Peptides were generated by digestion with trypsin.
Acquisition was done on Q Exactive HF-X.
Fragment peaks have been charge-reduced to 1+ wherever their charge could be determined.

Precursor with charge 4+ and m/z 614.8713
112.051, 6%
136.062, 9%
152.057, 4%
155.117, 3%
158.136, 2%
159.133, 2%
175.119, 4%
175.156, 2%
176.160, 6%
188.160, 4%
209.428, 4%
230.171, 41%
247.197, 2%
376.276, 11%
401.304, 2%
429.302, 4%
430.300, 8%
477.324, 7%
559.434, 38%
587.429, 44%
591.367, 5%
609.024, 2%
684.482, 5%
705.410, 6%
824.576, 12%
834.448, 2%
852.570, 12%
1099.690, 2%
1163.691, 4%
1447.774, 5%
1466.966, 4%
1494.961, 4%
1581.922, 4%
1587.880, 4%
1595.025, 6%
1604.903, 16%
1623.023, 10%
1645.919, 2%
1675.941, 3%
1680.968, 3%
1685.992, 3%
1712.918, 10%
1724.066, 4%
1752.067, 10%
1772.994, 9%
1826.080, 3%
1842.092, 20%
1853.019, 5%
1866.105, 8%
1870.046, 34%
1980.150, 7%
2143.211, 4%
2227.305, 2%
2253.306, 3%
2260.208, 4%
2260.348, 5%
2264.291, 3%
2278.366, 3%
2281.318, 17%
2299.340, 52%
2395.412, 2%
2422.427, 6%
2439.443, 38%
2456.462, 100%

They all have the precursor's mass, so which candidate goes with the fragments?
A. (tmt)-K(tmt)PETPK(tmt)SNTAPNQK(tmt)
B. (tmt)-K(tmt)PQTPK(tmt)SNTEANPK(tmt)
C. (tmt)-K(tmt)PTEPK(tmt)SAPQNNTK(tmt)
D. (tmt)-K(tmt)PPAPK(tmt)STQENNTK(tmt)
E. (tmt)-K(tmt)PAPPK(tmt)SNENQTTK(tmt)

Answer: D
Matched b and y ion counts: 5 for A, 5 for B, 11 for C, 17 for D and 9 for E.

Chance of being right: 99%
Annotated peaks: 376.276 -> y1; 477.324 -> y2; 591.367 -> y3; 705.410 -> y4; 834.448 -> y5; 1604.903 -> y10; 1675.941 -> y11; 1772.994 -> y12; 1870.046 -> y13; 587.429 -> b1; 684.482 -> b2; 852.570 -> b4; 1494.961 -> b8; 1623.023 -> b9; 1752.067 -> b10; 1866.105 -> b11; 1980.150 -> b12; 1587.880 -> y10-NH3; 1853.019 -> y13-NH3; 559.434 -> a1; 824.576 -> a4; 1466.966 -> a8; 1595.025 -> a9; 1724.066 -> a10; 2456.462 -> precursor; 230.171 -> cleaved tag